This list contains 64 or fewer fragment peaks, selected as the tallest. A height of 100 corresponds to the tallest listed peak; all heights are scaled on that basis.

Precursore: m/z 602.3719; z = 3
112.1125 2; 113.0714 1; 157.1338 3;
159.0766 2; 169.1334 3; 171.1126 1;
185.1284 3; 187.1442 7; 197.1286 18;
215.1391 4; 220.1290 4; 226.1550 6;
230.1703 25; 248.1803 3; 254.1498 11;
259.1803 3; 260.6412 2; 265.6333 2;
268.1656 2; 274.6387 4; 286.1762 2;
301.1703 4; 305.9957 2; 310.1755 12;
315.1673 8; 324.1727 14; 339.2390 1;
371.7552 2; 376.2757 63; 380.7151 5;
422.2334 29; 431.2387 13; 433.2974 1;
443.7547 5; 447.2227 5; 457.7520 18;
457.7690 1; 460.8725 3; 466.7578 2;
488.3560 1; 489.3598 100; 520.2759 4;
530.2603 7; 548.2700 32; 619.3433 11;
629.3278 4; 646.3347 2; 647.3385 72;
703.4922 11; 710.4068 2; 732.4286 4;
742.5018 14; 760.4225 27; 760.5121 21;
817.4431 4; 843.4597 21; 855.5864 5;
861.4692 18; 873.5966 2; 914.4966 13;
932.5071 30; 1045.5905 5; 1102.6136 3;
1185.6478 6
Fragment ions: 157.1338 -> int. AL-CO, 159.0766 -> int. GT, 171.1126 -> int. LG, 185.1284 -> int. AL, 187.1442 -> int. LT-CO, 197.1286 -> int. LT-H2O, 215.1391 -> int. LT, 230.1703 -> tag ion, 268.1656 -> int. LTA-H2O, 286.1762 -> int. LTA, 371.7552 -> y5-H2O 2+, 376.2757 -> y1, 447.2227 -> b2, 489.3598 -> y2, 520.2759 -> a3, 530.2603 -> b3-H2O, 548.2700 -> b3, 619.3433 -> a4, 629.3278 -> b4-H2O, 647.3385 -> b4, 703.4922 -> y4, 732.4286 -> a5, 742.5018 -> y5-H2O, 760.4225 -> b5, 760.5121 -> y5, 843.4597 -> b6-H2O, 855.5864 -> y6-H2O, 861.4692 -> b6, 873.5966 -> y6, 914.4966 -> b7-H2O, 932.5071 -> b7, 1045.5905 -> b8, 1102.6136 -> b9, 1185.6478 -> b10-H2O
Top hit: [TMT6plex]-GC[Carbamidomethyl]TVLTALGTILK[TMT6plex]
Chance of being right: 99%
PTMs: a TMT 6/10/11-plex tag on the N-terminus, carbamidomethylation on C2 and a TMT 6/10/11-plex tag on K13; Chemical formula: C75[13C]8H147N17[15N]2O22S; Theoretical neutral mass: 1804.0898 Da; Precursor error: +2.3 ppm; Explained intensity: 76%; Bond coverage: 10 of 12; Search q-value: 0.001; From protein: Myoglobin (Mb, P04247); Position in protein: 66-78; Observed mass: 1804.094 Da; Peptide ends: one end was not made by the enzyme; Order not shown by the fragments: G1-C2, T10-I11

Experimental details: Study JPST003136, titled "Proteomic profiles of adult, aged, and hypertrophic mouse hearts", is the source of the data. organism=Mus musculus. The study examines how protein isoform usage in the mouse heart changes with age and with isoproterenol-induced pathological hypertrophy, compared with the fetal gene program. Adult and aged mice of both sexes received saline or isoproterenol by osmotic pump for 7 or 14 days. Left ventricle proteomes were multiplexed with TMT 10-plex. Sample conditions: strain: C57BL/6J; material: heart left ventricle. Enzyme: trypsin. Which instrument and fragmentation? Q Exactive and HCD.